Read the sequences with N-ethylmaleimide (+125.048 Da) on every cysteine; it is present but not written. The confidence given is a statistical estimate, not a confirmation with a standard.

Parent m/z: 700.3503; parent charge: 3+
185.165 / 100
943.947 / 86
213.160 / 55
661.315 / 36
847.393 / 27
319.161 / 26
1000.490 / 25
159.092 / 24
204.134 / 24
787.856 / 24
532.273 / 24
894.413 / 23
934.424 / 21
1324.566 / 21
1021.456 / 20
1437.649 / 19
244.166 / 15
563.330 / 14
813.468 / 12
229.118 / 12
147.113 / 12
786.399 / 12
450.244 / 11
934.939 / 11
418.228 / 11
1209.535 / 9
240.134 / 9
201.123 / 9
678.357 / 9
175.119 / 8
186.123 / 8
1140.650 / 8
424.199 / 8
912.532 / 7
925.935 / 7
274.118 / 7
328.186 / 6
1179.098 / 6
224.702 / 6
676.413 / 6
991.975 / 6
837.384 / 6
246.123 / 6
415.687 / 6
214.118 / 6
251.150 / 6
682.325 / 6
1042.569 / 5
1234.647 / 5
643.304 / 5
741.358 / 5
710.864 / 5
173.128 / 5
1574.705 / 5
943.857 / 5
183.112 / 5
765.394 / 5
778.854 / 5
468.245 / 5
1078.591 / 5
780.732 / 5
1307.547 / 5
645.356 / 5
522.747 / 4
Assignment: VLVNVHLDSTSSWENVDGK (prob. 0.99)
Formula: C91H143N25O32; Calculated monoisotopic mass: 2098.0331 Da; Precursor mass error: -1.9 ppm; Explained intensity: 80%; From protein: TEP1-F (Tep4, M9PDR0); Protein positions: 283-301; Protein's organism: Drosophila melanogaster; Neutral mass: 2098.029 Da; Residues whose order the peaks leave open: S9-T10
Peak annotations: y1 147.11 | y2 204.13 | y3 319.16 | y4 418.23 | y5 532.27 | y6 661.32 | y7 847.39 | y7^2 424.20 | y8 934.42 | y9 1021.46 | y11 1209.54 | y12 1324.57 | y13 1437.65 | y14 1574.71 | y14^2 787.86 | y15^2 837.38 | y16^2 894.41 | y17^2 943.95 | y18^2 1000.49 | b2 213.16 | b10 1078.59 | y2-H2O 186.12 | y6-H2O 643.30 | y7-NH3^2 415.69 | y12-NH3 1307.55 | y14-H2O^2 778.85 | y17-H2O^2 934.94 | y18-NH3^2 991.98 | b12-H2O 1234.65 | b13-H2O^2 710.86 | a2 185.17 | int LD-CO 201.12 | int VN 214.12 | int LD 229.12 | int SW-CO 246.12 | int HL 251.15 | int SW 274.12 | int VNVH 450.24 | imm(W) 159.09

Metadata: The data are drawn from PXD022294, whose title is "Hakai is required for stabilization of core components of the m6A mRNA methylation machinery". Sample source (organism): Drosophila melanogaster. The sample was digested using trypsin. The instrument in this experiment was Q Exactive Plus; ions were fragmented by HCD.